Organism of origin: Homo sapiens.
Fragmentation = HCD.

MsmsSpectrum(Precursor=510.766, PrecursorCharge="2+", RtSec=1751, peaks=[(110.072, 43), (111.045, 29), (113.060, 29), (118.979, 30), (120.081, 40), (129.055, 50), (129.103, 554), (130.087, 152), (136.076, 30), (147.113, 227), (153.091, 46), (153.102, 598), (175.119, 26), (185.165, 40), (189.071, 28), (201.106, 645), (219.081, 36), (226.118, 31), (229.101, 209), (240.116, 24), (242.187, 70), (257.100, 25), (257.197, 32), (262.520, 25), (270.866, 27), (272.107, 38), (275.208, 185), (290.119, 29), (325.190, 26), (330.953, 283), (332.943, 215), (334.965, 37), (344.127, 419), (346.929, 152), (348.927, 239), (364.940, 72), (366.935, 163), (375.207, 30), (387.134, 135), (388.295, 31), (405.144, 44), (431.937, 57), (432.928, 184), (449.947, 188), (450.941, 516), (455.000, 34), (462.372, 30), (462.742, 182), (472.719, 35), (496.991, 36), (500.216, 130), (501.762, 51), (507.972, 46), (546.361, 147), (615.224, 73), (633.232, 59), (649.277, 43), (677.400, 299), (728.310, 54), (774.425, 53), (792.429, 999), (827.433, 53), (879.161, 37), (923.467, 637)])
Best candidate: PMDMGTIKK
How sure: 0.99
Other contenders: none close
Molecular formula: C43H77N11O13S2 | Matched intensity: 55%
What each peak is:
* 147.11 = y1+
* 275.21 = y2+
* 388.30 = y3+
* 546.36 = y5+
* 677.40 = y6+
* 792.43 = y7+
* 923.47 = y8+
* 229.10 = b2+
* 344.13 = b3+
* 633.23 = b6+
* 129.10 = y1-H2O+
* 130.09 = y1-NH3+
* 257.20 = y2-H2O+
* 774.43 = y7-H2O+
* 615.22 = b6-H2O+
* 728.31 = b7-H2O+
* 201.11 = a2+
* 501.76 = precursor-H2O++
* 189.07 = MG internal
* 242.19 = IK internal
* 272.11 = MGT-H2O internal
* 290.12 = MGT internal
* 405.14 = DMGT internal